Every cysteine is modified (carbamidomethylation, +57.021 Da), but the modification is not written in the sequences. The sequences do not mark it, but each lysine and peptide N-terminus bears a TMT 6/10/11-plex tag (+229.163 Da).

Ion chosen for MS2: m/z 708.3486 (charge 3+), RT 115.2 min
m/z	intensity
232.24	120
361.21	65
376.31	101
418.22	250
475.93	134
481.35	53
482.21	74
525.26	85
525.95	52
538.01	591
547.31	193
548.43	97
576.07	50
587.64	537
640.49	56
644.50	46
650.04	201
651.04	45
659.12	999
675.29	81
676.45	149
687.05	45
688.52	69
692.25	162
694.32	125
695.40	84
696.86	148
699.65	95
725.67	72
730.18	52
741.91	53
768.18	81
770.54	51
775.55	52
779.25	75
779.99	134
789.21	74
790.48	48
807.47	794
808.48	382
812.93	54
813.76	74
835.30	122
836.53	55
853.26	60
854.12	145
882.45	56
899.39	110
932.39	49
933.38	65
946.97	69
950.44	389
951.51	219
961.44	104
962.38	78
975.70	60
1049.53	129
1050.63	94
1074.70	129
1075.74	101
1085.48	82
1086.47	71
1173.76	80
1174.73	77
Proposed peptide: FESTLPGLVDCQEGEGR (prob. 0.99)
Modified residues: only the fixed ones; Precursor error: +1.7 ppm; Intensity explained: 70%; Bond coverage: 11 of 16; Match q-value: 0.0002; From protein: Uncharacterized protein (PAPYR_4589, A0ABQ8UQA8); Residues: 3084-3100; Taxon: Paratrimastix pyriformis
Annotation: 659.12 -> y12²⁺, 807.47 -> b5, 538.01 -> b8²⁺, 587.64 -> b9²⁺, 950.44 -> y8, 808.48 -> b5 isotope, 418.22 -> y4, 951.51 -> y8 isotope, 650.04 -> y12-H2O²⁺, 547.31 -> y5, 676.45 -> b4-H2O, 475.93 -> y8²⁺, 779.99 -> b12-H2O²⁺, 1074.70 -> b8, 1049.53 -> y9, 694.32 -> b4, 835.30 -> y7, 232.24 -> y2, 961.44 -> b7, 1075.74 -> b8 isotope, 1050.63 -> y9 isotope, 525.26 -> y9²⁺, 675.29 -> y6, 1173.76 -> b9, 962.38 -> b7 isotope, 361.21 -> y3, 932.39 -> y8-H2O

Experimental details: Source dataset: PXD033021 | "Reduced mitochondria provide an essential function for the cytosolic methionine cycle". This sample is of Paratrimastix pyriformis origin. Conditions of this sample: material: cells; tmt channels: differential centrifugation subcellular fractions (LOPIT). Enzyme: trypsin. The measurements used Orbitrap Fusion as the mass spectrometer and CID for fragmentation. Low-resolution MS/MS; allow 0.5 m/z on fragment masses.